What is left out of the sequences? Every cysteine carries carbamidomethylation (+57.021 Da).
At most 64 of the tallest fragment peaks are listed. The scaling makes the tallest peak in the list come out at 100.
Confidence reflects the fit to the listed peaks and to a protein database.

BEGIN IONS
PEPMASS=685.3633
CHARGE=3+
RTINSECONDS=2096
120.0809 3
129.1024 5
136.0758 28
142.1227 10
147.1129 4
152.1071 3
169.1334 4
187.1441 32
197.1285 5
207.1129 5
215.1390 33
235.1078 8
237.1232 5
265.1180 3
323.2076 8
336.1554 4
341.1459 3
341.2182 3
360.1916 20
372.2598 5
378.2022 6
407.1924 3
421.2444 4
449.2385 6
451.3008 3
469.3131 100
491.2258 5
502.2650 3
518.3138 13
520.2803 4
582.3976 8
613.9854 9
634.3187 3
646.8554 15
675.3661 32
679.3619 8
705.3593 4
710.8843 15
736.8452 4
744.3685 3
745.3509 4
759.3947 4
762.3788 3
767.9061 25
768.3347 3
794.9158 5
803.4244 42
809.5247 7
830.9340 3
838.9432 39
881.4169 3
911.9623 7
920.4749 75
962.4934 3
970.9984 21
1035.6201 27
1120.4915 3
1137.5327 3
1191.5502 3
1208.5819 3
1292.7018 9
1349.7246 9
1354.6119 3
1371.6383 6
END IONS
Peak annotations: 147.1129 (y1 +K) | 372.2598 (y3 +PK) | 469.3131 (y4 +P) | 582.3976 (y5 +L) | 809.5247 (y7 +NL) | 1035.6201 (y9 +PE) | 518.3138 (y9^2) | 1292.7018 (y11 +PC) | 646.8554 (y11^2) | 1349.7246 (y12 +G) | 675.3661 (y12^2) | 710.8843 (y13^2 +A) | 767.9061 (y14^2 +N) | 803.4244 (y15^2 +A) | 838.9432 (y16^2 +A) | 920.4749 (y17^2 +Y) | 613.9854 (y17^3) | 970.9984 (y18^2 +T) | 215.1390 (b2 +LT) | 378.2022 (b3 +Y) | 449.2385 (b4 +A) | 520.2803 (b5 +A) | 634.3187 (b6 +N) | 705.3593 (b7 +A) | 762.3788 (b8 +G) | 129.1024 (y1-H2O) | 451.3008 (y4-H2O) | 759.3947 (y14-NH3^2) | 794.9158 (y15-NH3^2) | 911.9623 (y17-NH3^2) | 962.4934 (y18-NH3^2) | 197.1285 (b2-H2O) | 360.1916 (b3-H2O) | 502.2650 (b5-H2O) | 744.3685 (b8-H2O) | 745.3509 (b8-NH3) | 187.1441 (a2) | 421.2444 (a4) | 679.3619 (precursor-H2O^3) | 207.1129 (int(YA-CO)) | 235.1078 (int(YA)) | 237.1232 (int(TY-CO)) | 265.1180 (int(TY)) | 323.2076 (int(PPK)) | 336.1554 (int(TYA)) | 341.1459 (int(PEN)) | 341.2182 (int(NLL)) | 407.1924 (int(TYAA)) | 136.0758 (imm. Y)
Match: LTYAANAGPCPENLLPPKK (firm, 99%)
Elemental formula: C92H148N24O27S
Matched intensity: 92%
Cleavages seen: 14 of 18
Neutral mass: 2053.068 Da
Residues the ladder does not order: P9-C10, P11-E12, N13-L14, P17-K18

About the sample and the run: Recorded for this sample: run type: standard. Acquired with HCD fragmentation. Material: synthetic peptides.